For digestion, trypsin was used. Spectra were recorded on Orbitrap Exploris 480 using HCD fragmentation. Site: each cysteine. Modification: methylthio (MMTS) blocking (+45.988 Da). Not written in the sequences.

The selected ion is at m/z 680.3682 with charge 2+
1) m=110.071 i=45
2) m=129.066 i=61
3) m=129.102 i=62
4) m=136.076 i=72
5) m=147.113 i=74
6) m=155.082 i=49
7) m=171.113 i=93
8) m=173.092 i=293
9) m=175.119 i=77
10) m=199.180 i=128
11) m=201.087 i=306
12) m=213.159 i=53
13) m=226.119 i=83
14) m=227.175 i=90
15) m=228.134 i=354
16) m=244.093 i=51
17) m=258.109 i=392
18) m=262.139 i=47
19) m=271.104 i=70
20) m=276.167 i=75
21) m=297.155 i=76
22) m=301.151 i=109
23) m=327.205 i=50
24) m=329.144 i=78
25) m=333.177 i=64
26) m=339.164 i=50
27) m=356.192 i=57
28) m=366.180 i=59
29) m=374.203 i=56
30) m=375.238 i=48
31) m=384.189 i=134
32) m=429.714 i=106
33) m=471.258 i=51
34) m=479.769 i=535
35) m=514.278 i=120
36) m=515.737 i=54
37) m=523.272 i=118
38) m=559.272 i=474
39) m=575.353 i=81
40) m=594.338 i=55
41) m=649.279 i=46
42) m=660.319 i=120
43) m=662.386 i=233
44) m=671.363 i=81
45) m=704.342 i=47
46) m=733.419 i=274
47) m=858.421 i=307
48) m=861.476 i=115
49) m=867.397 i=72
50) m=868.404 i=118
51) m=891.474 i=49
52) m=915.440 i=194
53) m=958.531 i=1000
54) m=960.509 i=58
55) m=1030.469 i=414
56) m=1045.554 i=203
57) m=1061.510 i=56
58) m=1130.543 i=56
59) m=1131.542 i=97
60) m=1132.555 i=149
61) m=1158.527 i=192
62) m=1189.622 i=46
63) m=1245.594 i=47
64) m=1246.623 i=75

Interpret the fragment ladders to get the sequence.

The precursor at m/z 680.3682, charge 2+, has a neutral mass of 1358.722 Da.

y-ion ladder, read starting at the C-terminus, from H2O plus a proton (19.018):
y1 175.119: +156.101 = R
y2 276.167: +101.048 = T
y3 375.238: +99.071 = V
y5 575.353: +200.115 = a gap that fits L/I + S, or T + V (order open)
y6 662.386: +87.033 = S
y7 733.419: +71.033 = A
y8 861.476: +128.057 = Q
y9 958.531: +97.055 = P
y10 1045.554: +87.023 = S
y12 1189.622: +144.068 = a gap that fits G + S (order open)
Intact peptide (MH+) less the final y ion: 170.11 = a gap that fits A + V, or G + L/I (order open)

b ladder from the N-terminus, baseline proton = 1.007:
b2 171.113: +170.106 = a gap that fits A + V, or G + L/I (order open)
b3 228.134: +57.021 = G

Joining the ladders at b 228.134 and y 1045.554: 87.05 = S

What the steps support is {170.106}GSSPQAS{200.115}VTR; they leave the rest open.

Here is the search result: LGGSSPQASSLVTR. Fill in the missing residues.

The gap of 170.106 is LG, calculated 170.106.
The gap of 200.115 is SL, calculated 200.116.
Peptide mass: 1358.715 Da (calculated).

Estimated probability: 0.99
Fragment assignments: 175.119 -> y1; 276.167 -> y2; 375.238 -> y3; 575.353 -> y5; 662.386 -> y6; 733.419 -> y7; 861.476 -> y8; 958.531 -> y9; 479.769 -> y9^2; 1045.554 -> y10; 1189.622 -> y12; 1246.623 -> y13; 171.113 -> b2; 228.134 -> b3; 471.258 -> y9-NH3^2; 514.278 -> y10-H2O^2; 297.155 -> b4-H2O; 384.189 -> b5-H2O; 671.363 -> precursor-H2O^2; 213.159 -> internal LV; 226.119 -> internal PQ; 329.144 -> internal GSSP